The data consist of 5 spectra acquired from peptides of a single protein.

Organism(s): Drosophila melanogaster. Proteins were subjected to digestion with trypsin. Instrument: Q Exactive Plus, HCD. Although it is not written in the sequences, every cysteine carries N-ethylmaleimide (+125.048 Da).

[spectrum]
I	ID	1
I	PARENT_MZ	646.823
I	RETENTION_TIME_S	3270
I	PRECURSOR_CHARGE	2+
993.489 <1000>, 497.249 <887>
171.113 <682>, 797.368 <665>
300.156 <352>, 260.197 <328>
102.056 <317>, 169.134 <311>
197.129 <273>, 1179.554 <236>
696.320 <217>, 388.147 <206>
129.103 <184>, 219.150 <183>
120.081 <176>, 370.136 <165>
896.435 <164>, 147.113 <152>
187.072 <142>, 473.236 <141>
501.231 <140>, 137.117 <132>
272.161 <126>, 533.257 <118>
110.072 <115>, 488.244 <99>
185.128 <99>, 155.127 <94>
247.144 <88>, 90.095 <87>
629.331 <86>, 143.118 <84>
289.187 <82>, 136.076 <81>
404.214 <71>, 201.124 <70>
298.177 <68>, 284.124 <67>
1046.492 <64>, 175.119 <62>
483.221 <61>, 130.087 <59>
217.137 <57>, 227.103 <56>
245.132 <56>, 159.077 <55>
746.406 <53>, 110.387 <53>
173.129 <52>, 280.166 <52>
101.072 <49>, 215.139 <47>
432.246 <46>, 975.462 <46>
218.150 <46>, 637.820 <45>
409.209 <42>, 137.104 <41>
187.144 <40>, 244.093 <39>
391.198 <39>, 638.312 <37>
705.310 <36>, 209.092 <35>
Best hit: IGEPVTYEN(+0.98)AAK
Conf.: 0.99
Labelled peaks: 993.489 -> y9, 497.249 -> y9++, 171.113 -> b2, 797.368 -> y7, 300.156 -> b3, 102.056 -> immonium E, 169.134 -> internal PV-CO, 197.129 -> internal PV, 1179.554 -> y11, 696.320 -> y6, 129.103 -> y1-H2O, 896.435 -> y8, 147.113 -> y1, 187.072 -> internal GE, 272.161 -> a3, 533.257 -> y5, 488.244 -> y9-H2O++, 143.118 -> a2, 289.187 -> y3, 136.076 -> immonium Y, 404.214 -> y4, 201.124 -> y2-NH3, 298.177 -> internal PVT, 284.124 -> internal GEP, 130.087 -> y1-NH3, 227.103 -> internal EP, 159.077 -> internal GE-CO, 280.166 -> internal PVT-H2O, 218.150 -> y2, 637.820 -> precursor-H2O++, 638.312 -> precursor-NH3++, 705.310 -> internal PVTYEN(+0.98), 209.092 -> internal EP-H2O

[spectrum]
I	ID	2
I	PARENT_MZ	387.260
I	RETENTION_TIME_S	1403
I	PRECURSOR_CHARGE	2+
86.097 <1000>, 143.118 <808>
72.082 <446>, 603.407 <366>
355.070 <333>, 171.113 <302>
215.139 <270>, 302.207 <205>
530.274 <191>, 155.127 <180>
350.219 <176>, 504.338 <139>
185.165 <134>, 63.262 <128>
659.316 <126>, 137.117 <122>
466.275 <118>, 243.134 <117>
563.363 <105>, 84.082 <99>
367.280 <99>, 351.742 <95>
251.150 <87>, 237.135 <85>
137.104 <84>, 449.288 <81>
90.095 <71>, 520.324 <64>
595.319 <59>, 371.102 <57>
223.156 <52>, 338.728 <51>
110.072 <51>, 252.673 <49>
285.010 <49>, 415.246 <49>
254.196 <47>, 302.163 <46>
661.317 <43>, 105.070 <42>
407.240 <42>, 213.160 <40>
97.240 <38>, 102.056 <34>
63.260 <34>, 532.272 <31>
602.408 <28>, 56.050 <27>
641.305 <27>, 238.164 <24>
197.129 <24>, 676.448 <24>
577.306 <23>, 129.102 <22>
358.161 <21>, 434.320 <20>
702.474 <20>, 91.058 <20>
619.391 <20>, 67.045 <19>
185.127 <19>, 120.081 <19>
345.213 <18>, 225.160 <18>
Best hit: AVVHIVK(+8.01)
Conf.: 0.99
Labelled peaks: 86.097 -> immonium L/I, 143.118 -> a2, 72.082 -> immonium V, 603.407 -> y5, 171.113 -> b2, 302.207 -> y5++, 155.127 -> y1, 350.219 -> internal VHI, 504.338 -> y4, 185.165 -> internal IV-CO, 137.117 -> y1-H2O, 367.280 -> y3, 351.742 -> y6++, 251.150 -> internal HI, 237.135 -> internal VH, 449.288 -> internal VVHI, 520.324 -> b5, 223.156 -> internal HI-CO, 110.072 -> immonium H, 252.673 -> y4++, 254.196 -> y2, 407.240 -> b4, 213.160 -> internal IV, 702.474 -> y6, 619.391 -> b6

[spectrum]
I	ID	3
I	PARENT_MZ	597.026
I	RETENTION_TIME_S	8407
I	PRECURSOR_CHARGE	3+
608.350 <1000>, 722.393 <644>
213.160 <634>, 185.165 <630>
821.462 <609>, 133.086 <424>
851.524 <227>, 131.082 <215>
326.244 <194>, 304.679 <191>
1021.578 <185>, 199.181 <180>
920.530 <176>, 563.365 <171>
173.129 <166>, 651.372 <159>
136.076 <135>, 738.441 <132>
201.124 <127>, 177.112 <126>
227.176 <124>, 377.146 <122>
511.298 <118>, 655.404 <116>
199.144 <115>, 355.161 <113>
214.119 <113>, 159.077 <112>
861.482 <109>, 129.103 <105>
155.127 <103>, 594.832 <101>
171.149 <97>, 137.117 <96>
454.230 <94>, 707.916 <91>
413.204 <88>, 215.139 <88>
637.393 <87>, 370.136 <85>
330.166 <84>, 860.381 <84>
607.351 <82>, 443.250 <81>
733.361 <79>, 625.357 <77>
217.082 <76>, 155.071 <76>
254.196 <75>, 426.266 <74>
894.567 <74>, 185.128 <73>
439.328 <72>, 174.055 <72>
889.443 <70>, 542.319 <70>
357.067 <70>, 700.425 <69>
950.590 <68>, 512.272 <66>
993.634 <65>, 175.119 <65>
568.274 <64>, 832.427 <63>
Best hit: VLIISELTVVNPGAEVK(+8.01)
Conf.: 0.99
Labelled peaks: 608.350 -> y6, 722.393 -> y7, 213.160 -> b2, 185.165 -> a2, 821.462 -> y8, 851.524 -> b8-H2O, 326.244 -> b3, 304.679 -> y6++, 1021.578 -> y10, 199.181 -> internal LI-CO, 920.530 -> y9, 173.129 -> internal IS-CO, 201.124 -> internal IS, 227.176 -> internal LI, 511.298 -> y5, 655.404 -> b6, 199.144 -> internal VV, 355.161 -> internal PGAE, 214.119 -> internal VN, 155.127 -> y1, 171.149 -> internal VV-CO, 137.117 -> y1-H2O, 454.230 -> internal PGAEV, 215.139 -> internal LT, 637.393 -> b6-H2O, 330.166 -> internal ISE, 443.250 -> internal IISE, 217.082 -> internal SE, 254.196 -> y2, 439.328 -> b4, 950.590 -> b9-H2O

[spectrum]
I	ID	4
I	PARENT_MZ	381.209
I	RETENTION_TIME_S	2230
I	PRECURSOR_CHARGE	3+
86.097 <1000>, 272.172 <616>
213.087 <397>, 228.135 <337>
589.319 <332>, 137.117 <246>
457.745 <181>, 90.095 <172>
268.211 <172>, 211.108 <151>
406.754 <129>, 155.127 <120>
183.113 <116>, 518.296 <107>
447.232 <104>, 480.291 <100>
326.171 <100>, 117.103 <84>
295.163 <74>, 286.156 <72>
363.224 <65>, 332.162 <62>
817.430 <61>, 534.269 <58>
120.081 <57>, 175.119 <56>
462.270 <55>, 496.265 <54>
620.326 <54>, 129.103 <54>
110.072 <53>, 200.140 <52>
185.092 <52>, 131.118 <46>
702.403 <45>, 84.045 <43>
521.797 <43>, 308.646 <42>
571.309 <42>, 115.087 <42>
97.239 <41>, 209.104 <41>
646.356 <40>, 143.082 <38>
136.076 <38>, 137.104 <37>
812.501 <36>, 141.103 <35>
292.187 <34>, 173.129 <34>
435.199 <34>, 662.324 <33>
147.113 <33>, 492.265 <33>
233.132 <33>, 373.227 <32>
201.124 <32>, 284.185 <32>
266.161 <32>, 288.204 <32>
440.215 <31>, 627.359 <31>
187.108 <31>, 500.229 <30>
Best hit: INPDIPEAHK(+8.01)
Conf.: 0.99
Labelled peaks: 86.097 -> immonium L/I, 213.087 -> internal PD, 228.135 -> b2, 589.319 -> y5, 137.117 -> y1-H2O, 457.745 -> y8++, 211.108 -> b2-NH3, 155.127 -> y1, 326.171 -> internal PDI, 295.163 -> y5++, 286.156 -> y5-H2O++, 363.224 -> y3, 817.430 -> y7, 110.072 -> immonium H, 200.140 -> a2, 185.092 -> internal PD-CO, 702.403 -> y6, 84.045 -> immonium E-H2O, 571.309 -> y5-H2O, 209.104 -> internal AH, 292.187 -> y2, 435.199 -> internal PEAH, 492.265 -> y4, 440.215 -> b4

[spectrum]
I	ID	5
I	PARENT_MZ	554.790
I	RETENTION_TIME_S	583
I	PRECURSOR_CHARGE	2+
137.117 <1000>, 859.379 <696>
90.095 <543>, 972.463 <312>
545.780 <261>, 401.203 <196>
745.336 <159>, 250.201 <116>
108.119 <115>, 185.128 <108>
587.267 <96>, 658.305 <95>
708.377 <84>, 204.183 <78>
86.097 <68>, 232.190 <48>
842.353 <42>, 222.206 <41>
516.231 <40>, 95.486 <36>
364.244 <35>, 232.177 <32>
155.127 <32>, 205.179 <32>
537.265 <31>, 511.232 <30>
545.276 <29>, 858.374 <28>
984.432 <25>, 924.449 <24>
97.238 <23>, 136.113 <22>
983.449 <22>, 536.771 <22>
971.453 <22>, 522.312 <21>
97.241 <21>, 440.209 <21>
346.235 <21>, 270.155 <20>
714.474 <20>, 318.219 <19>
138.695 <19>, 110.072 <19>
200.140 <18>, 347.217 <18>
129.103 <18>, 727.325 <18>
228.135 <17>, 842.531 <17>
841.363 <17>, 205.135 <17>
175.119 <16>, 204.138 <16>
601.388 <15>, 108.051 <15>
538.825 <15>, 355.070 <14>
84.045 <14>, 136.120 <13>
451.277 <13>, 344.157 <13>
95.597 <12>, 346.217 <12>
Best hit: K(+8.01)INSAADSER(+10.01)
Conf.: 0.99
Labelled peaks: 859.379 -> y8, 972.463 -> y9, 545.780 -> precursor-H2O++, 401.203 -> y3, 745.336 -> y7, 250.201 -> b2, 185.128 -> y1, 587.267 -> y5, 658.305 -> y6, 708.377 -> b7, 86.097 -> immonium L/I, 232.190 -> b2-H2O, 842.353 -> y8-NH3, 222.206 -> a2, 516.231 -> y4, 364.244 -> b3, 924.449 -> b9, 522.312 -> b5, 346.235 -> b3-H2O, 200.140 -> internal IN-CO, 347.217 -> b3-NH3, 727.325 -> y7-H2O, 228.135 -> internal IN, 841.363 -> y8-H2O, 84.045 -> immonium E-H2O, 451.277 -> b4, 344.157 -> internal NSAA

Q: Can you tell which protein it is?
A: Replication protein A 70 kDa DNA-binding subunit (RPA1, Q24492).

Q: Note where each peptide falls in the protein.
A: KINSAADSER (32-41), VLIISELTVVNPGAEVK (96-112), IGEPVTYENAAK (115-126), INPDIPEAHK (386-395), AVVHIVK (449-455).

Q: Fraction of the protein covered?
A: 9%, that is 56 of 603 residues.